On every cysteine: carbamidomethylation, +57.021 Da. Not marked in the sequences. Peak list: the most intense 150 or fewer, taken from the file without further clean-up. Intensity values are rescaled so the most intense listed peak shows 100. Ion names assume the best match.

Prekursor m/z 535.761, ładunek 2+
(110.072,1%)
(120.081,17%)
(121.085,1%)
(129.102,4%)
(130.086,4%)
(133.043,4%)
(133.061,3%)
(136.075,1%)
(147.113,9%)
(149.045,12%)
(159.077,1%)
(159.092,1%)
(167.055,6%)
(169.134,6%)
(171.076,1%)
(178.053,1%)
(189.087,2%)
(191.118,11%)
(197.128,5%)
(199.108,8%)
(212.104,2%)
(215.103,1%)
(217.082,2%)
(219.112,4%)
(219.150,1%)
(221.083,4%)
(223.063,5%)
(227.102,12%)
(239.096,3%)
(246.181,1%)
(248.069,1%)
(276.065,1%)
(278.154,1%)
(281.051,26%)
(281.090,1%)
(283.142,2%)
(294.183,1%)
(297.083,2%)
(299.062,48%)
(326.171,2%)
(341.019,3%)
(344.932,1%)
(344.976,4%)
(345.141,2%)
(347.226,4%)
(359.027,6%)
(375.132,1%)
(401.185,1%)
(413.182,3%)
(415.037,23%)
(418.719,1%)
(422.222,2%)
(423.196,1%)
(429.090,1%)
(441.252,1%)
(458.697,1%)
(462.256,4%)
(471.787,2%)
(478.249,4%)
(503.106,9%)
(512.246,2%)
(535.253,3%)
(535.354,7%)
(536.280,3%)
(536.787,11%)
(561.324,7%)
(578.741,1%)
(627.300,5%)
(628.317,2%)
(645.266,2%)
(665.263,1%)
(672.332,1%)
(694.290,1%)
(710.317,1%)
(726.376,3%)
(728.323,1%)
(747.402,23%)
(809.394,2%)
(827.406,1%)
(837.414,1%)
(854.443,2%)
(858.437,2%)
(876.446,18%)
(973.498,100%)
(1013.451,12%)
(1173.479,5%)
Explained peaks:
120.08  immonium F
121.09  immonium F iso1
129.10  y1-18
130.09  y1-17
147.11  y1
189.09  a2
217.08  b2
294.18  y2
345.14  b3
418.72  y7-18(2+)
441.25  y3
726.38  y6
837.41  y7-17
854.44  y7
Shortlist:
1. TDQVGEFFK [0.50]
2. none of these [0.50]
Precursor neutral mass: 1069.507 Da

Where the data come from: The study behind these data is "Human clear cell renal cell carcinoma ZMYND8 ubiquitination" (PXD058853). Organism: Homo sapiens. Conditions of this sample: strain: HEK293T; material: cell lysate immunoprecipitate; genotype: overexpression of tagged ZMYND8, ubiquitin and SPOP. Protein cleavage by trypsin. Which instrument? LTQ Orbitrap Elite. Multiply charged fragments may be listed at their singly charged m/z, since the data were charge-deconvoluted.